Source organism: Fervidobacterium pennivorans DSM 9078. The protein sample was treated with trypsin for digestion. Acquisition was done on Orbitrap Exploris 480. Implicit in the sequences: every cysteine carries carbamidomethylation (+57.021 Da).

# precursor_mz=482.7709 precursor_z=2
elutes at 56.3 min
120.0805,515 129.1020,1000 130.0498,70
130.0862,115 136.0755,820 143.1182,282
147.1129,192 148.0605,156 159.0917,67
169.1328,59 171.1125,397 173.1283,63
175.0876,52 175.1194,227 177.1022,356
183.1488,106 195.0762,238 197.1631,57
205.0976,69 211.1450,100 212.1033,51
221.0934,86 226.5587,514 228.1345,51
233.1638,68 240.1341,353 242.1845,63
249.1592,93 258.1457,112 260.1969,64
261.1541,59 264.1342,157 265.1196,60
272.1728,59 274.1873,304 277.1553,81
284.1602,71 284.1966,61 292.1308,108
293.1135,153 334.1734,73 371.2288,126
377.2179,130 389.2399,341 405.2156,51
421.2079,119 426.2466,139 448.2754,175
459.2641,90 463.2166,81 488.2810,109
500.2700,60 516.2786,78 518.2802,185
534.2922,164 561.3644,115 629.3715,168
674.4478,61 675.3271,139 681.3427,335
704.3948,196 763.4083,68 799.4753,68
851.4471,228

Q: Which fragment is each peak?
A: 148.0605 y(1) +E | 389.2399 y(3) +KL | 518.2802 y(4) +E | 681.3427 y(5) +Y | 851.4471 y(7) +GL | 171.1125 b(2) +LG | 284.1966 b(3) +L | 704.3948 b(6) +YEK | 130.0498 y(1)-H2O | 371.2288 y(3)-H2O | 500.2700 y(4)-H2O | 799.4753 b(7)-H2O | 143.1182 a(2) | 334.1734 int. GLY | 421.2079 int. YEK | 463.2166 int. GLYE | 534.2922 int. LYEK | 136.0755 Imm-Y

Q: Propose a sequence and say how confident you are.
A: {"LGLYEKLE": "confident"}

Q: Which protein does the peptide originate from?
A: Small ribosomal subunit protein bS16 (rpsP, H9UBZ0), residues 76 to 83.

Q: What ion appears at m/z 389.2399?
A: That's y(3) at m/z 389.2399, in other words the last 3 residues (KLE), charge 1+.

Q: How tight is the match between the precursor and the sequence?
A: The theoretical value, m/z 482.7711, yields a relative error of -0.5 ppm.

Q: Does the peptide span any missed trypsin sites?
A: Count: 1. Location: after K6.